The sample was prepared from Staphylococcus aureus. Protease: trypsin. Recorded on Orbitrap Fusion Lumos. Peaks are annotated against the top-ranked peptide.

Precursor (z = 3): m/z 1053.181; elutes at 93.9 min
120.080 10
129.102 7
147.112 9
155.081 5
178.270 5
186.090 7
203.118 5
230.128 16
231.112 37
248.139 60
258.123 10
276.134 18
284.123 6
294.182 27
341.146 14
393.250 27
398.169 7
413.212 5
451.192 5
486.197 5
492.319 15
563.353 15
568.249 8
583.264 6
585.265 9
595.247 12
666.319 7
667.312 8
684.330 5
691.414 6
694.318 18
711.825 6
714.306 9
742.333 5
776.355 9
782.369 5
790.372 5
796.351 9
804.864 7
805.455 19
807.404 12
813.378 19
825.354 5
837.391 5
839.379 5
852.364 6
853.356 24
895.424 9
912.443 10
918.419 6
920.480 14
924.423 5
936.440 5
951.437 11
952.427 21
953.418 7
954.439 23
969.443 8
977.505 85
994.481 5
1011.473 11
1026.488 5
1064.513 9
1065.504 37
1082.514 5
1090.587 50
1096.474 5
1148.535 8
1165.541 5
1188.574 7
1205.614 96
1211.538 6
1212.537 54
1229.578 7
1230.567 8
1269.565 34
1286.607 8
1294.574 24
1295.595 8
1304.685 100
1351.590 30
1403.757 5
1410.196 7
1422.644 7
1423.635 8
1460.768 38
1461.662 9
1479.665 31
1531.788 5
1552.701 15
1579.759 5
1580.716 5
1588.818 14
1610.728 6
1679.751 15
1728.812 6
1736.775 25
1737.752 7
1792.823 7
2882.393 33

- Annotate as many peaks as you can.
  147.112 y1 +K, 294.182 y2 +F, 393.250 y3 +V, 492.319 y4 +V, 563.353 y5 +A, 691.414 y6 +Q, 805.455 y7 +N, 920.480 y8 +D, 977.505 y9 +G, 1090.587 y10 +I, 1205.614 y11 +D, 1304.685 y12 +V, 1403.757 y13 +V, 1460.768 y14 +G, 1588.818 y16 +GA, 2882.393 y29, 276.134 b2 +QF, 969.443 b9, 1082.514 b10 +L, 129.102 y1-H2O, 1188.574 y11-NH3, 258.123 b2-H2O, 852.364 b8-H2O, 853.356 b8-NH3, 951.437 b9-H2O, 952.427 b9-NH3, 1064.513 b10-H2O, 1065.504 b10-NH3, 1211.538 b11-H2O, 1212.537 b11-NH3, 1269.565 b12-NH3, 1422.644 b14-H2O, 1423.635 b14-NH3, 711.825 b14-H2O++, 776.355 b15-H2O++, 804.864 b16-H2O++, 1679.751 b17-H2O, 1736.775 b18-H2O, 1737.752 b18-NH3, 918.419 b19-H2O++, 248.139 a2, 155.081 int(GP), 284.123 int(PGE), 341.146 int(GPGE), 413.212 int(NQAV), 595.247 int(PTSGDH), 120.080 immonium F

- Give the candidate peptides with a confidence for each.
  QFPTSGDHVLM(ox)GPGEGAGVVDIGDNQAVVFK
Match probability: 99%